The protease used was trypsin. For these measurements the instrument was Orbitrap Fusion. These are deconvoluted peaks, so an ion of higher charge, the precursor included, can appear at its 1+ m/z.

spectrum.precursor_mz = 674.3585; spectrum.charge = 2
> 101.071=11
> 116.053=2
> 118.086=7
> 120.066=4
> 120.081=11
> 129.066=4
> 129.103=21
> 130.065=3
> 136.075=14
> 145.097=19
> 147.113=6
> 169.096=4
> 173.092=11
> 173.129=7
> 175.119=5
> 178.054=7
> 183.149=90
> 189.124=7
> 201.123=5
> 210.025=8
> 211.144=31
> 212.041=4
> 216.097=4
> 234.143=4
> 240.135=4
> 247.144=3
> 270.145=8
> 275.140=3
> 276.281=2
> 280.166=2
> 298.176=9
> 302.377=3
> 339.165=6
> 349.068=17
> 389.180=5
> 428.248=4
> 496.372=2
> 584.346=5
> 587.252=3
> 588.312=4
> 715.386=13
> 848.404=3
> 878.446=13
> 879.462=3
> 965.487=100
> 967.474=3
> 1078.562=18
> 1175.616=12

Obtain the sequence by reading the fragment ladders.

The 2+ precursor at m/z 674.3585 corresponds to a neutral mass of 1346.702 Da.

y series, reading in from the C-terminus, initial value water plus a proton (19.018):
y1 118.086: +99.068 = V
y2 189.124: +71.038 = A
y(n) 428.248: +239.124 = a stretch of undetermined residues
y(n) 584.346: +156.098 = R
y(n) 715.386: +131.040 = M
y(n) 878.446: +163.060 = Y
y(n) 965.487: +87.041 = S
y(n) 1078.562: +113.075 = L/I
y(n) 1175.616: +97.054 = P
Difference between MH+ and the last y ion: 172.09 = a gap (could be A + T, in either order)

b ladder as read from the N-terminus, with a proton (1.007) as the base:
b2 173.092: +172.085 = a gap (could be A + T, in either order)
b3 270.145: +97.053 = P

So far the sequence reads [172.085 Da]PLSYMR[239.124 Da]AV, with masses in place of the unread parts. L stands for leucine or isoleucine, which have the same mass.

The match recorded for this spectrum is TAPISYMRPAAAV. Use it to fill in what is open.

Gap 172.085 -> TA (172.085)
Gap 239.124 -> PAA (239.127)
Peptide mass: 1346.702 Da (calculated).

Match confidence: 99%
Fragment matches: 118.086 -> y1 | 189.124 -> y2 | 428.248 -> y5 | 584.346 -> y6 | 715.386 -> y7 | 878.446 -> y8 | 965.487 -> y9 | 1078.562 -> y10 | 1175.616 -> y11 | 588.312 -> y11++ | 173.092 -> b2 | 270.145 -> b3 | 145.097 -> a2 | 169.096 -> internal AP | 173.129 -> internal IS-CO | 183.149 -> internal PI-CO | 201.123 -> internal IS | 211.144 -> internal PI | 240.135 -> internal PAA | 280.166 -> internal PIS-H2O | 298.176 -> internal PIS | 136.075 -> immonium Y